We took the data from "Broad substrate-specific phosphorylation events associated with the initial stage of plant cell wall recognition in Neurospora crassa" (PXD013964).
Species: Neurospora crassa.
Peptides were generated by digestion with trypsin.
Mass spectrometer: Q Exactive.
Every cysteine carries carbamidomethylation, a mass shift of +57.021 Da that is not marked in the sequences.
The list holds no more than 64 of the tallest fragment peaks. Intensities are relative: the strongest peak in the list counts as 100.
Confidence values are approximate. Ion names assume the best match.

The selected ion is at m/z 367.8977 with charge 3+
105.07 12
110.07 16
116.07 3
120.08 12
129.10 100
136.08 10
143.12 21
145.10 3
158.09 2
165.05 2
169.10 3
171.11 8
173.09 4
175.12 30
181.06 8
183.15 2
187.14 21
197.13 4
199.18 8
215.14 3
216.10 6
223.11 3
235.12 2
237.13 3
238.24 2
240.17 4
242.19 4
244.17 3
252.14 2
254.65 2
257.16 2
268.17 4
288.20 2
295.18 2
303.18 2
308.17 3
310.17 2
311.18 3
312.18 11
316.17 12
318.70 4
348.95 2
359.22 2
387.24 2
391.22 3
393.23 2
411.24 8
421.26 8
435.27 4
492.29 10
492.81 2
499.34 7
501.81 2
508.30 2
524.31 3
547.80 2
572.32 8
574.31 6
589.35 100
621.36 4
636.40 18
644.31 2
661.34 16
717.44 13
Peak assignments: 175.12 -> y1 +R; 421.26 -> y3 +FV; 492.29 -> y4 +A; 589.35 -> y5 +P; 295.18 -> y5++; 717.44 -> y6 +K; 359.22 -> y6++; 501.81 -> y9++ +ATL; 171.11 -> b2 +VA; 158.09 -> y1-NH3; 257.16 -> y2-NH3; 572.32 -> y5-NH3; 492.81 -> y9-H2O++; 143.12 -> a2; 244.17 -> a3; 316.17 -> internal-PAF; 120.08 -> imm. F
Match: VATLKPAFVR
Match confidence: very strong, 99%
Modified residues: none
Formula: C52H88N14O12
Bond coverage: 7 of 9
Protein: acetyl-CoA C-acetyltransferase (NCU09732, Q7SEJ3)
Position in protein: 261-270
Protein's organism: Neurospora crassa
Observed mass: 1100.671 Da